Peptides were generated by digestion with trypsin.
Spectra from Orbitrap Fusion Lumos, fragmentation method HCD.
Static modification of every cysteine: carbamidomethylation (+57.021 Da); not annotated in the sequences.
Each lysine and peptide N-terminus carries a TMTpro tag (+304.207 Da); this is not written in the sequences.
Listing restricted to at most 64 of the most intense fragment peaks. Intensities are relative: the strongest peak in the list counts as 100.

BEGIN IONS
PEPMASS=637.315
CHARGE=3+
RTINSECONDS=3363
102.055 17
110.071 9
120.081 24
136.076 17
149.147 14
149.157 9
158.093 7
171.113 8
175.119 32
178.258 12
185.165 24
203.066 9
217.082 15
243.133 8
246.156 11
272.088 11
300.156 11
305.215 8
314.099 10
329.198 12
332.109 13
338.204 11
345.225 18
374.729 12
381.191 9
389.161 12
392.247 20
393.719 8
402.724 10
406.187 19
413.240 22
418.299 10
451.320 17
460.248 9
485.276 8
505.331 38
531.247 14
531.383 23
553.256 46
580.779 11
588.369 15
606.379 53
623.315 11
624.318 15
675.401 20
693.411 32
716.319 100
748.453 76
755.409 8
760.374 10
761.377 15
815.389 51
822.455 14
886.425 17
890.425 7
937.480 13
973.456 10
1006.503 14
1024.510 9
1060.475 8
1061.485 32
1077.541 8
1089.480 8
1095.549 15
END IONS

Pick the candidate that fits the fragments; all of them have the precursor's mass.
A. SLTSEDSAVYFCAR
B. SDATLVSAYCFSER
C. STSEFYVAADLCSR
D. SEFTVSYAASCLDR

Best fit: A

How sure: 99%
Annotation: 175.119 = y1, 246.156 = y2, 406.187 = y3, 553.256 = y4, 716.319 = y5, 815.389 = y6, 886.425 = y7, 973.456 = y8, 392.247 = b1, 505.331 = b2, 606.379 = b3, 693.411 = b4, 822.455 = b5, 937.480 = b6, 1024.510 = b7, 1095.549 = b8, 158.093 = y1-NH3, 389.161 = y3-NH3, 588.369 = b3-H2O, 675.401 = b4-H2O, 1006.503 = b7-H2O, 1077.541 = b8-H2O, 171.113 = AV internal, 203.066 = DS internal, 217.082 = SE internal, 314.099 = SED-H2O internal, 332.109 = SED internal, 102.055 = E immonium, 120.081 = F immonium, 136.076 = Y immonium, 305.215 = cleaved tag